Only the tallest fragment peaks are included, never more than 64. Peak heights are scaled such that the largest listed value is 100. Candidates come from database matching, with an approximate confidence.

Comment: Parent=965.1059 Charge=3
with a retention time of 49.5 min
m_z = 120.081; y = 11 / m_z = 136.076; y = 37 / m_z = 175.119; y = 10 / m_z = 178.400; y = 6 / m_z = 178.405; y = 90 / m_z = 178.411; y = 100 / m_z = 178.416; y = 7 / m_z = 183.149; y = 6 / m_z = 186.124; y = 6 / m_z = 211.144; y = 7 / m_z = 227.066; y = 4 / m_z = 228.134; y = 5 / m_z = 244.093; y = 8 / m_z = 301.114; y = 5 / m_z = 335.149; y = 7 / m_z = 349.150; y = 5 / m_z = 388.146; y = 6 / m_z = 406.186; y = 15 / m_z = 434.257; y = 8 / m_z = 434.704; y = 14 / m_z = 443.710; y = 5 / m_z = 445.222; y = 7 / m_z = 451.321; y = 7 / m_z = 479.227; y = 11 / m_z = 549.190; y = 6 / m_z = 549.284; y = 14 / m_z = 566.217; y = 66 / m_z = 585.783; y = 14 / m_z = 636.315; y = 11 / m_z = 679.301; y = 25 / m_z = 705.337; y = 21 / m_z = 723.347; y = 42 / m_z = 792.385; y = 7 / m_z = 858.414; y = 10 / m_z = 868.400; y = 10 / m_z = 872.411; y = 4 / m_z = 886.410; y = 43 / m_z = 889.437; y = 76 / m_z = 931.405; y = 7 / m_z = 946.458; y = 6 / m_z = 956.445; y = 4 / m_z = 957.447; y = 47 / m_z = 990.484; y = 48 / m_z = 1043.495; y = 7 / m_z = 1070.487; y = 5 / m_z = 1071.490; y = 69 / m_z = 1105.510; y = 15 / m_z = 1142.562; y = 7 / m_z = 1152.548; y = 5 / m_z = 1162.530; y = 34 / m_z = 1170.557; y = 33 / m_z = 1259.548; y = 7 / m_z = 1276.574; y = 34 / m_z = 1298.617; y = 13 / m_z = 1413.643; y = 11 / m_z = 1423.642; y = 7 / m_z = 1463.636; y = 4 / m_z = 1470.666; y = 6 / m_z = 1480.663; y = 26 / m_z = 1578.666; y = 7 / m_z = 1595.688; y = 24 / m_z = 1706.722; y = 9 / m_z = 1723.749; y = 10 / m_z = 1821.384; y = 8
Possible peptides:
1. (tmtpro)-EDSSYANVQDGFNGDTPLIC(cam)AC(cam)R, 99%
Elemental formula: C114[13C]7H186N32[15N]2O44S2
Calculated mass: 2892.2979 Da
Bond coverage: 22 of 22
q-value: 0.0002
Neutral mass: 2892.296 Da
Order not fixed by the main ion series: none
Assignments:
m_z = 120.081; y = 11; annotation = immonium F / m_z = 136.076; y = 37; annotation = immonium Y / m_z = 175.119; y = 10; annotation = y1 / m_z = 178.400; y = 6; annotation = unassigned / m_z = 178.405; y = 90; annotation = unassigned / m_z = 178.411; y = 100; annotation = unassigned / m_z = 178.416; y = 7; annotation = unassigned / m_z = 183.149; y = 6; annotation = internal PL-CO / m_z = 186.124; y = 6; annotation = unassigned / m_z = 211.144; y = 7; annotation = internal PL / m_z = 227.066; y = 4; annotation = unassigned / m_z = 228.134; y = 5; annotation = internal VQ / m_z = 244.093; y = 8; annotation = internal QD / m_z = 301.114; y = 5; annotation = internal QDG / m_z = 335.149; y = 7; annotation = y2 / m_z = 349.150; y = 5; annotation = internal YAN / m_z = 388.146; y = 6; annotation = internal NGDT / m_z = 406.186; y = 15; annotation = y3 / m_z = 434.257; y = 8; annotation = b1 / m_z = 434.704; y = 14; annotation = unassigned / m_z = 443.710; y = 5; annotation = unassigned / m_z = 445.222; y = 7; annotation = y7 2+ / m_z = 451.321; y = 7; annotation = unassigned / m_z = 479.227; y = 11; annotation = unassigned / m_z = 549.190; y = 6; annotation = y4-NH3 / m_z = 549.284; y = 14; annotation = b2 / m_z = 566.217; y = 66; annotation = y4 / m_z = 585.783; y = 14; annotation = unassigned / m_z = 636.315; y = 11; annotation = b3 / m_z = 679.301; y = 25; annotation = y5 / m_z = 705.337; y = 21; annotation = b4-H2O / m_z = 723.347; y = 42; annotation = b4 / m_z = 792.385; y = 7; annotation = y6 / m_z = 858.414; y = 10; annotation = a5 / m_z = 868.400; y = 10; annotation = b5-H2O / m_z = 872.411; y = 4; annotation = y7-NH3 / m_z = 886.410; y = 43; annotation = b5 / m_z = 889.437; y = 76; annotation = y7 / m_z = 931.405; y = 7; annotation = unassigned / m_z = 946.458; y = 6; annotation = unassigned / m_z = 956.445; y = 4; annotation = unassigned / m_z = 957.447; y = 47; annotation = b6 / m_z = 990.484; y = 48; annotation = y8 / m_z = 1043.495; y = 7; annotation = a7 / m_z = 1070.487; y = 5; annotation = unassigned / m_z = 1071.490; y = 69; annotation = b7 / m_z = 1105.510; y = 15; annotation = y9 / m_z = 1142.562; y = 7; annotation = a8 / m_z = 1152.548; y = 5; annotation = b8-H2O / m_z = 1162.530; y = 34; annotation = y10 / m_z = 1170.557; y = 33; annotation = b8 / m_z = 1259.548; y = 7; annotation = y11-NH3 / m_z = 1276.574; y = 34; annotation = y11 / m_z = 1298.617; y = 13; annotation = b9 / m_z = 1413.643; y = 11; annotation = b10 / m_z = 1423.642; y = 7; annotation = y12 / m_z = 1463.636; y = 4; annotation = y13-NH3 / m_z = 1470.666; y = 6; annotation = b11 / m_z = 1480.663; y = 26; annotation = y13 / m_z = 1578.666; y = 7; annotation = y14-NH3 / m_z = 1595.688; y = 24; annotation = y14 / m_z = 1706.722; y = 9; annotation = y15-NH3 / m_z = 1723.749; y = 10; annotation = y15 / m_z = 1821.384; y = 8; annotation = unassigned

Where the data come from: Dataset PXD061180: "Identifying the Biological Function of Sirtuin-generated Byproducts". organism=Homo sapiens. Sample conditions: strain: HCT116; material: cell lysate; extract: soluble fraction after 48-58 °C heat gradient; multiplexed treatments: water control, O-acetyl-ADP-ribose, ADP-ribose, nicotinamide, NAD, AMP (1 mM each). Digestion was done with trypsin. Setup: Orbitrap Fusion Lumos, HCD.